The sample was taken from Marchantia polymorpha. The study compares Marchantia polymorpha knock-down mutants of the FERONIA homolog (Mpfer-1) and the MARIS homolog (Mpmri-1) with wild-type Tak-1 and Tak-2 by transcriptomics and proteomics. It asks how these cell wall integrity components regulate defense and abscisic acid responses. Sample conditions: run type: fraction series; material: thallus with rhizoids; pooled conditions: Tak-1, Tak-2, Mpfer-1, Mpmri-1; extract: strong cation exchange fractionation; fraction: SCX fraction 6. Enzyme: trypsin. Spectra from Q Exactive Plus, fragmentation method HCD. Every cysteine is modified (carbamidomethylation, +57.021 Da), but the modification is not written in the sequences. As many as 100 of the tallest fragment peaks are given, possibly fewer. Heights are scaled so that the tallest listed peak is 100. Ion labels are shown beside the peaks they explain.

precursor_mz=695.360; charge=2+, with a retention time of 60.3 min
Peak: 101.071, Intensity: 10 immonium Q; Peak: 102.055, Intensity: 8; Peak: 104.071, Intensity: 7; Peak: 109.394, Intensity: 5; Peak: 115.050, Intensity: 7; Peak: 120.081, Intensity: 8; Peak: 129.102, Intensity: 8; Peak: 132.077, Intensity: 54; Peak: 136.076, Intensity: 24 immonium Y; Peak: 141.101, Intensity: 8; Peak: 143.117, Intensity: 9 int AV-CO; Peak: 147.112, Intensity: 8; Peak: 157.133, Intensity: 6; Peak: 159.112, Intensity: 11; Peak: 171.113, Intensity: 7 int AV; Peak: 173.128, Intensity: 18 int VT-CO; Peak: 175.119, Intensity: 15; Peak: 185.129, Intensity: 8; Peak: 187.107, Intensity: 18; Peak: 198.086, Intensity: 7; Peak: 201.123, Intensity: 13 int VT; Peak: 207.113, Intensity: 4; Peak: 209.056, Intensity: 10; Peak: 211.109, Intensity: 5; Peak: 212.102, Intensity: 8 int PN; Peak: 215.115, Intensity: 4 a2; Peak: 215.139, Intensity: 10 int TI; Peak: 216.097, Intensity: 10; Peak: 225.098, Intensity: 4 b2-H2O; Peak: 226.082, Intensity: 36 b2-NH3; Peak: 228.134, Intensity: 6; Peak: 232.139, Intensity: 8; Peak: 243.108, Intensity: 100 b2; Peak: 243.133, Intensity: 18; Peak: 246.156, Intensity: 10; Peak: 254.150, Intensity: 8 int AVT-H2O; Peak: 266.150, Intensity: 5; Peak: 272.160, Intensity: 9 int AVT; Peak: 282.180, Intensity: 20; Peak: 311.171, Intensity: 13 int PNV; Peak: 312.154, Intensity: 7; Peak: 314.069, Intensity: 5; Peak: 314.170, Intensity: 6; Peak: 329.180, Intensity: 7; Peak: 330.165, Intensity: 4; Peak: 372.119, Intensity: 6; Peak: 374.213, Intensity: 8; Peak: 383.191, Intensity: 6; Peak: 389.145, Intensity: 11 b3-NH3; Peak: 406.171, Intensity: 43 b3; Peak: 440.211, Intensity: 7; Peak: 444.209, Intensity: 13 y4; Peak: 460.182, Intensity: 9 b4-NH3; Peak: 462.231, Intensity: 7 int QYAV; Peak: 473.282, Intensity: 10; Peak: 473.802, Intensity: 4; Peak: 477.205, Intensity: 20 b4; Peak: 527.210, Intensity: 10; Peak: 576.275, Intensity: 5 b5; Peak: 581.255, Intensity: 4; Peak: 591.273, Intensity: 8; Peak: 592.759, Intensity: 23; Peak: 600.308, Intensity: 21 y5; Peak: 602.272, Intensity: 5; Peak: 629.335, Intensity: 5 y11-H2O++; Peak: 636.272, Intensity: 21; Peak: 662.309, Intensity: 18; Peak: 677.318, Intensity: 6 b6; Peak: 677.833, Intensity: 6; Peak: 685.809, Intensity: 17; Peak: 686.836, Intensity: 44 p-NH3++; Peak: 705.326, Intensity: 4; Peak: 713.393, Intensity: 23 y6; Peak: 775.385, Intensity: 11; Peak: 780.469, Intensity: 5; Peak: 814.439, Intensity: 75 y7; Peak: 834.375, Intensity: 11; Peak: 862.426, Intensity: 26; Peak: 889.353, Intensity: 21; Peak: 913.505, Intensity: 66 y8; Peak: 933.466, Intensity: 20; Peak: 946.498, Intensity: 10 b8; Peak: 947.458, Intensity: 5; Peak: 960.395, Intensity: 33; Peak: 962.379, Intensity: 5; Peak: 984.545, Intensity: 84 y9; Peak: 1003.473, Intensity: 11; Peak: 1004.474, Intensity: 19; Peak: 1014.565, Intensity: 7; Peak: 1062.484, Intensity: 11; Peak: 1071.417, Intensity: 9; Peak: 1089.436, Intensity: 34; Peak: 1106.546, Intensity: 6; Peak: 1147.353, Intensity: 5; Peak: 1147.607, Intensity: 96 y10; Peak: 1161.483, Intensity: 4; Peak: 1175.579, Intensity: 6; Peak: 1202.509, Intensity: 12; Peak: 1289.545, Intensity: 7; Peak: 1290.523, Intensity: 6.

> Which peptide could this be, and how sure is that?
NQYAVTIRPNVD [0.99]

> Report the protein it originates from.
Tubby C-terminal domain-containing protein (AXG93_107s1010, A0A176WI07), residues 290 to 301 (shared; other genes: 1).

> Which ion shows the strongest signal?
It is b2 at m/z 243.108: the first 2 residues (NQ), charge 1+.

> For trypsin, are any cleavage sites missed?
No.

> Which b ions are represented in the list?
b2, b3, b4, b5, b6 and b8.